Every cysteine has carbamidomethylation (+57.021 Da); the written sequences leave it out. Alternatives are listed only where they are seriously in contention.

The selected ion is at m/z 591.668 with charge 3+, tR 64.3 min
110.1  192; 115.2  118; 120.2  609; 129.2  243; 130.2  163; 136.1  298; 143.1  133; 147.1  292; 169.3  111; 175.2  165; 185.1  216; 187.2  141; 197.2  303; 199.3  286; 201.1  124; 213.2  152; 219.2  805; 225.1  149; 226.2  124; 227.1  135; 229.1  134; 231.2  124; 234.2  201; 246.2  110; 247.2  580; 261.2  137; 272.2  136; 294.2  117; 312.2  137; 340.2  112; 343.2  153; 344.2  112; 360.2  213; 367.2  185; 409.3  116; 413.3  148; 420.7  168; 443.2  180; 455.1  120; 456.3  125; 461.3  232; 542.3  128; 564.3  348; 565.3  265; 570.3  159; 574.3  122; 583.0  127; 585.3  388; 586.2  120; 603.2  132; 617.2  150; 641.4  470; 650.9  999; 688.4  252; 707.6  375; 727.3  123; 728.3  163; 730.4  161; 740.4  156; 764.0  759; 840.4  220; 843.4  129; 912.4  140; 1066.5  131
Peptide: FVIIPGRDTVVDVQSK (confidence 0.99)
Mods: none; Share of listed intensity explained: 41%; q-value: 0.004; Observed mass: 1771.982 Da
What each peak is: 650.9 y12 2+, 219.2 a2, 764.0 y14 2+, 120.2 imm. F, 247.2 b2, 707.6 y13 2+, 147.1 y1, 129.2 y1-H2O, 461.3 y4, 360.2 b3, 234.2 y2, 570.3 b5, 229.1 b2-H2O, 231.2 y4 2+, 574.3 y10 2+

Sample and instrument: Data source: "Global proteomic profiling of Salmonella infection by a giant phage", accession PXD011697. The sample was taken from Salmonella phage SPN3US. Sample details: material: cells; medium: M9CA medium with glucose. The protease here was trypsin. The peptides were measured on Orbitrap Fusion Lumos. Low-resolution MS/MS; allow 0.5 m/z on fragment masses.